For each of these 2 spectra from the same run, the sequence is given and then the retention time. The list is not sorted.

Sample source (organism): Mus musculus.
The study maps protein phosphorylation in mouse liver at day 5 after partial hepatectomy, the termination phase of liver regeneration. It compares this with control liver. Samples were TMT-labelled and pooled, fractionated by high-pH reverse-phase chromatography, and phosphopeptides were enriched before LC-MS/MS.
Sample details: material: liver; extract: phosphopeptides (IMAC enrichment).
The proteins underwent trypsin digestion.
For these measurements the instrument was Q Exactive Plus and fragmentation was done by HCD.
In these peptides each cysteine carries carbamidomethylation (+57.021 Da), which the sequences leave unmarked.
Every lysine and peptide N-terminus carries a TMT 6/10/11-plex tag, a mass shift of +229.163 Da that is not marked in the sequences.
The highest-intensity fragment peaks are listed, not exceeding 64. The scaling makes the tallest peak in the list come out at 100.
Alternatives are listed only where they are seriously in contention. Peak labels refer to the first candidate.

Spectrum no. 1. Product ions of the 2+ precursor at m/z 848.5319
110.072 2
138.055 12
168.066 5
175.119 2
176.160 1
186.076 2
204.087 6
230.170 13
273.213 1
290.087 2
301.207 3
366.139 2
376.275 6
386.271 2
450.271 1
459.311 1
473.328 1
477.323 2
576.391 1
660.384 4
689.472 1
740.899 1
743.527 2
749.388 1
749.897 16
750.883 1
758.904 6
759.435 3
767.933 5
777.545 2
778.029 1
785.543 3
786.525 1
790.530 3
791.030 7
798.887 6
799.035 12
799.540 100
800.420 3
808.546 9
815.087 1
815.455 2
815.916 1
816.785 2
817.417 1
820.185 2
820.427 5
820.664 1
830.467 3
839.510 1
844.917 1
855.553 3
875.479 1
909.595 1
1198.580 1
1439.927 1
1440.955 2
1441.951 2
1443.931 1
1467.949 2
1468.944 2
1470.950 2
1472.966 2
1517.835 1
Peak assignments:
230.170	intact tag
376.275	y1+
386.271	b1+
459.311	y2-H2O+
477.323	y2+
576.391	y3+
689.472	y4+
743.527	b2+
799.540	p-H3PO4++
855.553	y6-H3PO4+
909.595	b4-H3PO4+
ID: RKPS(+79.97)IVTK
Conf.: very strong
RT (min): 33.8

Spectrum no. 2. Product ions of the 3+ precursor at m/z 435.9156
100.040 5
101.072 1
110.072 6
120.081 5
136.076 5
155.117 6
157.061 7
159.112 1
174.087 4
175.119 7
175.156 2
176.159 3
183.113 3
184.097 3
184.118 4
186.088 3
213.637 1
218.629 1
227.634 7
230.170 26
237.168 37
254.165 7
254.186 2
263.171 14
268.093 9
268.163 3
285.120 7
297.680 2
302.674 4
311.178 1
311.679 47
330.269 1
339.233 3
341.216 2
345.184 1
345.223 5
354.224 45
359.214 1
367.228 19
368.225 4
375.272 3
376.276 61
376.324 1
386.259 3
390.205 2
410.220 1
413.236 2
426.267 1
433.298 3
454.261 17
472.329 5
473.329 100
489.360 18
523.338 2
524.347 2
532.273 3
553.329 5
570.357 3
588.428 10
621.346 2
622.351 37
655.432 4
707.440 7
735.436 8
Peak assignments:
110.072	imm(H)
184.118	b1++
218.629	b2-H2O++
227.634	b2++
230.170	intact tag
237.168	y2++
268.163	b3-H2O++
311.679	b4-H3PO4++
339.233	a1+
367.228	b1+
376.276	y1+
426.267	a2+
454.261	b2+
473.329	y2+
553.329	b3+
622.351	b4-H3PO4+
655.432	y4-H3PO4+
735.436	b5-H3PO4+
ID: HSVS(+79.97)LPK
Conf.: very strong
RT (min): 36.7